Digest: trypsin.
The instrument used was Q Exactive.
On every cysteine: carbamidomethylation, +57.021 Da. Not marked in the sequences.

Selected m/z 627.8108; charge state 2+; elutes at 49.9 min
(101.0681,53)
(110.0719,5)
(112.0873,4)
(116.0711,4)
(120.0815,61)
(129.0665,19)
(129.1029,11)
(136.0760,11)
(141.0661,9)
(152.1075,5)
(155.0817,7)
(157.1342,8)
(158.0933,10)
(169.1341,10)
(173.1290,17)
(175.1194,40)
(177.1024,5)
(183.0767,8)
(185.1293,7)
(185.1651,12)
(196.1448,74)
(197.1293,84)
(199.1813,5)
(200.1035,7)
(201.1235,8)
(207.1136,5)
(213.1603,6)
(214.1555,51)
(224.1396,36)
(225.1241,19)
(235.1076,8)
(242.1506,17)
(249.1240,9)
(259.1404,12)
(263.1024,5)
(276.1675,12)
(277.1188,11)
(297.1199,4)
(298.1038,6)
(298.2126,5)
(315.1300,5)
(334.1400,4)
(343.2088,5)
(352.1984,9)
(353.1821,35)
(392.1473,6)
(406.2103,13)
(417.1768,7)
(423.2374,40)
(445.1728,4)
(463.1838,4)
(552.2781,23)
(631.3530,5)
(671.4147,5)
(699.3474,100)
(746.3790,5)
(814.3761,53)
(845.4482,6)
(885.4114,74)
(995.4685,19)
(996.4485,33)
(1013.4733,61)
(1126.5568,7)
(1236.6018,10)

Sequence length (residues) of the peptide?
10 residues.

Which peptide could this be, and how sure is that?
QLQADFEFTR
Est. probability: 99%

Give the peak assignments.
699.3474 = y5, 885.4114 = y7, 120.0815 = imm. F, 1013.4733 = y8, 814.3761 = y6, 214.1555 = a2, 175.1194 = y1, 423.2374 = y3, 224.1396 = b2-H2O, 353.1821 = b3-NH3, 996.4485 = y8-NH3, 552.2781 = y4, 225.1241 = b2-NH3, 995.4685 = y8-H2O, 242.1506 = b2, 406.2103 = y3-NH3, 276.1675 = y2, 259.1404 = y2-NH3, 277.1188 = FE internal, 158.0933 = y1-NH3, 249.1240 = FT internal, 352.1984 = b3-H2O, 235.1076 = DF-CO internal, 1126.5568 = y9, 200.1035 = QA internal, 392.1473 = DFE internal, 263.1024 = DF internal, 315.1300 = QAD internal, 112.0873 = imm. R-NH3, 463.1838 = ADFE internal, 334.1400 = ADF internal

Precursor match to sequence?
Against the calculated m/z of 627.8093, the error is +2.4 ppm.

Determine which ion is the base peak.
m/z 699.3474 is due to y5, that is, the last 5 residues (FEFTR), charge 1+.